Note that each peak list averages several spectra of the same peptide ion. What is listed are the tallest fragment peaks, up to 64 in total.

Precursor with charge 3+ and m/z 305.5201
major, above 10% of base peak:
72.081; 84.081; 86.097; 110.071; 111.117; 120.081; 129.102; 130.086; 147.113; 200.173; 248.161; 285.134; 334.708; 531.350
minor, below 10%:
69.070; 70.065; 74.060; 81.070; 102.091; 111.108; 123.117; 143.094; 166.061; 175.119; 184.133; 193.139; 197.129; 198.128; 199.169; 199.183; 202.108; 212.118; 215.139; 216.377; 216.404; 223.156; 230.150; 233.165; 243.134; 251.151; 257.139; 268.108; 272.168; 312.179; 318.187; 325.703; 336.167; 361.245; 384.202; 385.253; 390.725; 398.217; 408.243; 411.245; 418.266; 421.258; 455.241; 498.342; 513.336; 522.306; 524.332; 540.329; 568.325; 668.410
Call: VFHLGLTK
Estimated probability: 99%
Also possible: n/a
Modified residues: none | Monoisotopic mass: 913.5385 Da | Explained intensity: 74% | Organism: Escherichia coli | Order taken from the database: none
Identified fragments:
m/z 72.08: immonium V
m/z 74.06: y1²⁺
m/z 84.08: immonium K-NH3
m/z 86.10: immonium L/I
m/z 110.07: immonium H
m/z 120.08: immonium F
m/z 129.10: y1-H2O
m/z 130.09: y1-NH3
m/z 147.11: y1
m/z 197.13: internal-LT-H2O
m/z 215.14: internal-LT
m/z 223.16: internal-HL-CO
m/z 230.15: y2-H2O
m/z 248.16: y2
m/z 251.15: internal-HL
m/z 257.14: internal-FH-CO
m/z 285.13: internal-FH
m/z 325.70: y6-H2O²⁺
m/z 334.71: y6²⁺
m/z 361.25: y3
m/z 384.20: b3
m/z 398.22: internal-FHL
m/z 408.24: y7²⁺
m/z 418.27: y4
m/z 421.26: internal-HLGL
m/z 455.24: internal-FHLG
m/z 513.34: y5-H2O
m/z 531.35: y5
m/z 668.41: y6

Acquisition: Taxonomy: Escherichia coli. Ion dissociation was performed by HCD.